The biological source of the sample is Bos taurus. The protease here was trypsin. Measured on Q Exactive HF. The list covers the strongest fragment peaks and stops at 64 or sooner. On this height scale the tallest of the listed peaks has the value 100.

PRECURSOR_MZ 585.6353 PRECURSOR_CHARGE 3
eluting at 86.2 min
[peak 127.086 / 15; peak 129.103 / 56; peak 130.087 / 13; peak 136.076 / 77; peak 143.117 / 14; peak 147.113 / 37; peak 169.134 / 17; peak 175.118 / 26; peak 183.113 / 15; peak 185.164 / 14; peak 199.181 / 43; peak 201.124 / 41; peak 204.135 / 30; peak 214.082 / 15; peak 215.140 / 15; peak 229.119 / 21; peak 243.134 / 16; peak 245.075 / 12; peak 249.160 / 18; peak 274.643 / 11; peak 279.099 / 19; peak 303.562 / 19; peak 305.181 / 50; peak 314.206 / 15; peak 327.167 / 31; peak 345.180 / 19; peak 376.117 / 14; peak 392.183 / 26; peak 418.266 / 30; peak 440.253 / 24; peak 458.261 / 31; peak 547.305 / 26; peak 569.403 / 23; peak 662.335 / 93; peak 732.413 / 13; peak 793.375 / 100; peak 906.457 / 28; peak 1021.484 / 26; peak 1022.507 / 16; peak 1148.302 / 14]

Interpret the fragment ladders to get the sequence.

With a charge of 3+, the precursor at m/z 585.6353 amounts to 1753.884 Da as a neutral molecule.

Beginning at water plus a proton (19.018), read the y ions from the C-terminus:
y1 147.113: +128.095 = K
y2 204.135: +57.022 = G
y3 305.181: +101.046 = T
y4 418.266: +113.085 = L/I
y5 547.305: +129.039 = E
y6 662.335: +115.030 = D
y7 793.375: +131.040 = M
y8 906.457: +113.082 = L/I
y9 1021.484: +115.027 = D
Final y -> MH+: 733.41 = unidentified residues

Reading from the N-terminal end, the b series starts at a proton (1.007):
b? 345.180: +344.173 = unidentified residues
b? 458.261: +113.081 = L/I

Given the precursor mass, the b ion at 458.261 and the y ion at 1021.484 break bonds that are 276.15 apart: a gap that may be L/I + Y (this step gives no order)

What the steps support is [gap 344.173]L[gap 276.15]DLMDELTGK; they leave the rest open. Each L may be isoleucine.

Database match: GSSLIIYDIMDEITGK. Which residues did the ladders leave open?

344.173: GSSL, 344.170 by calculation
276.15: IY, 276.147 by calculation
Whole peptide: calculated 1753.881 Da, measured 1753.884.

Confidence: 0.99
Matched peaks:
* 129.10 = y1-H2O
* 130.09 = y1-NH3
* 136.08 = imm(Y)
* 147.11 = y1
* 201.12 = y4-NH3 2+
* 204.14 = y2
* 214.08 = b3-H2O
* 215.14 = int(IT)
* 229.12 = int(DI)
* 243.13 = int(EI)
* 245.08 = int(DE)
* 279.10 = int(YD)
* 305.18 = y3
* 314.21 = int(SLI)
* 327.17 = b4-H2O
* 345.18 = b4
* 376.12 = int(MDE)
* 392.18 = int(IYD)
* 418.27 = y4
* 440.25 = b5-H2O
* 458.26 = b5
* 547.31 = y5
* 662.34 = y6
* 793.38 = y7
* 906.46 = y8
* 1021.48 = y9